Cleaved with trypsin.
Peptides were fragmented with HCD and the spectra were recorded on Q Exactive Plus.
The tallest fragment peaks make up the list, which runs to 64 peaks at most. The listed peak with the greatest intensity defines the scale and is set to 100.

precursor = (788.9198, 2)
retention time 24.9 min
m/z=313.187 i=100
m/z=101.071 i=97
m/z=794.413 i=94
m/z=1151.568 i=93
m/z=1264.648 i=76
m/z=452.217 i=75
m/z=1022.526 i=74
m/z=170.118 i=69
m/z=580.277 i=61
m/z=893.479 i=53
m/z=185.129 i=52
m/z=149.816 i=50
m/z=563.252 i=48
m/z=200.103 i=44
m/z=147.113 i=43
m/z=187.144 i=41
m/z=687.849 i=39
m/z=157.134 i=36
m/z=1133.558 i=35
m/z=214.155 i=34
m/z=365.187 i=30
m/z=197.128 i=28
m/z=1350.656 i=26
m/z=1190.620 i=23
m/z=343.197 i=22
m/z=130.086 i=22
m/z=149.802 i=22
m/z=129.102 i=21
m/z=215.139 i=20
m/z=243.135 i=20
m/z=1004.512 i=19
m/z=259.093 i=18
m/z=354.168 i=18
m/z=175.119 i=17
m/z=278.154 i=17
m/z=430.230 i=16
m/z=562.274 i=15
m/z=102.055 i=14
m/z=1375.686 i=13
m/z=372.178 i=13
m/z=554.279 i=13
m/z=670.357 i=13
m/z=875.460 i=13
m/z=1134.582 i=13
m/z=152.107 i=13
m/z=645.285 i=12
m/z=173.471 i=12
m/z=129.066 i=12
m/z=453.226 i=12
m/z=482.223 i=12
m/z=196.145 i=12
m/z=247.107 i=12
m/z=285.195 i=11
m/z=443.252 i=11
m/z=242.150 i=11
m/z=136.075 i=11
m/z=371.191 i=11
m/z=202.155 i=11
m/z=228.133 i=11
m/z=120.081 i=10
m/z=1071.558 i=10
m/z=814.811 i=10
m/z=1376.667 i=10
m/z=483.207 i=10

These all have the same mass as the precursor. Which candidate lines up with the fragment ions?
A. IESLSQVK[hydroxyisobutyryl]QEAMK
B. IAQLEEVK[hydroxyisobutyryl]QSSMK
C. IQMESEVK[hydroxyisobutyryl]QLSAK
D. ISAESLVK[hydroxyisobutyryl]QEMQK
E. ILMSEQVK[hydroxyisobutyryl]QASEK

The peptide is IAQLEEVK[hydroxyisobutyryl]QSSMK (B). Matched fragment ions of the b and y series: 5 for A, 12 for B, 3 for C, 1 for D and 3 for E.

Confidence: 90%
Peaks accounted for: 313.187 (b_3); 101.071 (imm(Q)); 794.413 (y_6); 1151.568 (y_9); 1264.648 (y_10); 452.217 (y_4); 1022.526 (y_8); 580.277 (y_5); 893.479 (y_7); 185.129 (b_2); 563.252 (y_5-NH3); 200.103 (internal-AQ); 147.113 (y_1); 687.849 (y_11-H2O^2); 157.134 (a_2); 1133.558 (y_9-H2O); 214.155 (internal-QL-CO); 365.187 (y_3); 343.197 (internal-K[hydroxyisobutyryl]Q); 130.086 (y_1-NH3); 129.102 (y_1-H2O); 215.139 (internal-LE-CO); 243.135 (internal-LE); 1004.512 (y_8-H2O); 259.093 (internal-EE); 354.168 (internal-LEE-H2O); 278.154 (y_2); 430.230 (internal-K[hydroxyisobutyryl]QS); 102.055 (imm(E)); 1375.686 (y_11-NH3); 372.178 (internal-LEE); 875.460 (y_7-H2O); 285.195 (a_3); 443.252 (internal-EVK[hydroxyisobutyryl]); 242.150 (internal-QL); 371.191 (internal-QLE)